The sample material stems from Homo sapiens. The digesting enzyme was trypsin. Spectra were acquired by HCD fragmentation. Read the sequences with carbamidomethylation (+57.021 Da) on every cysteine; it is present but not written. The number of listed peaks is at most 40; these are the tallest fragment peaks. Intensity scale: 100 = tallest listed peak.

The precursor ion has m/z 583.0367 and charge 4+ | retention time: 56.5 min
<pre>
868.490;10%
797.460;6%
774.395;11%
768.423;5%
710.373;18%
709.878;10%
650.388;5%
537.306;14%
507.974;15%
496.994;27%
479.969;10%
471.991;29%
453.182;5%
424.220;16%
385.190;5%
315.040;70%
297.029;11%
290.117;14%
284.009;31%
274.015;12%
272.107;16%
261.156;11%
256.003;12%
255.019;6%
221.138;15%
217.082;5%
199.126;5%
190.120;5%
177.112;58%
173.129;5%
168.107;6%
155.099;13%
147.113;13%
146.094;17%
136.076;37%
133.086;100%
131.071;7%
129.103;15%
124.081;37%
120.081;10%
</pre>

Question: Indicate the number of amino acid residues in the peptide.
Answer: A total of 20 residues.

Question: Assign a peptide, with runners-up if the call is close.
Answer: {"MASIYSEEGNIEHAFILYNK": "99%"}

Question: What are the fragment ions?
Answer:
147.113	y1+ +K
261.156	y2+ +N
424.220	y3+ +Y
537.306	y4+ +L
650.388	y5+ +I
797.460	y6+ +F
868.490	y7+ +A
709.878	y12++
774.395	y13++ +E
290.117	b3+ +MAS
129.103	y1-H2O+
272.107	b3-H2O+
385.190	b4-H2O+
120.081	imm. F
136.076	imm. Y

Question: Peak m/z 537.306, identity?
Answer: The annotation at m/z 537.306 is y4+, which stands for the last 4 residues (LYNK), charge 1+.

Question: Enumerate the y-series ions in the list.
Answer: y1, y2, y3, y4, y5, y6, y7, y12 and y13.

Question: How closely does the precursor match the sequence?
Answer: Since the calculated m/z is 583.0347, the error works out to +3.5 ppm.

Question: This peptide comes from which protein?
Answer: STAM-binding protein (STAMBP, O95630), residues 46 to 65.